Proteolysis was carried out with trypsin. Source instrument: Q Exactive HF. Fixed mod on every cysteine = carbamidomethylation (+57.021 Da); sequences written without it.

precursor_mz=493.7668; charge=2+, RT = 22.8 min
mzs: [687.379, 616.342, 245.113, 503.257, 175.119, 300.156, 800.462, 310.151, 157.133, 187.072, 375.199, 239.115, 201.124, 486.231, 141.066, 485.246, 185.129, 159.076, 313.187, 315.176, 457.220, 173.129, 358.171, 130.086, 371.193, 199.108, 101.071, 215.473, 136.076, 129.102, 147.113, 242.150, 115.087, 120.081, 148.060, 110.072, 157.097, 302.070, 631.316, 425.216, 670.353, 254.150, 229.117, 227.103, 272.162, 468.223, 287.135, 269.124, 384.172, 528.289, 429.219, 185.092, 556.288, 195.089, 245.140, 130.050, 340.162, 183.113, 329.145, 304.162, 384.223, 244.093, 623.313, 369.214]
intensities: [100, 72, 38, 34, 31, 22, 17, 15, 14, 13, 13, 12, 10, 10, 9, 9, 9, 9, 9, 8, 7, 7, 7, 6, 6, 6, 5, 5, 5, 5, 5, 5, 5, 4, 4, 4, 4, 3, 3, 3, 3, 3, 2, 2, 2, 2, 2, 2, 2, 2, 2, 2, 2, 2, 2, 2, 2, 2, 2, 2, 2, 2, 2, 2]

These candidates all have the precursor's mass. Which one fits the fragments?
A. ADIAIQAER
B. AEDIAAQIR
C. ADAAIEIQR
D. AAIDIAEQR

Option: A; peptide: ADIAIQAER. In terms of matched b and y ions, the counts are 10 for A, 1 for B, 4 for C and 4 for D.

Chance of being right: 99%
Ions assigned: 687.379 is y6+ | 616.342 is y5+ | 503.257 is y4+ | 175.119 is y1+ | 300.156 is b3+ | 800.462 is y7+ | 157.133 is internal-IA-CO | 187.072 is b2+ | 375.199 is y3+ | 201.124 is internal-DI-CO | 486.231 is y4-NH3+ | 485.246 is y4-H2O+ | 185.129 is internal-IA | 159.076 is a2+ | 313.187 is internal-AIQ | 358.171 is y3-NH3+ | 371.193 is b4+ | 101.071 is Imm-Q | 242.150 is internal-IQ | 670.353 is y6-NH3+ | 229.117 is internal-DI | 272.162 is a3+ | 287.135 is y2-NH3+ | 329.145 is internal-QAE | 304.162 is y2+ | 384.223 is internal-AIQA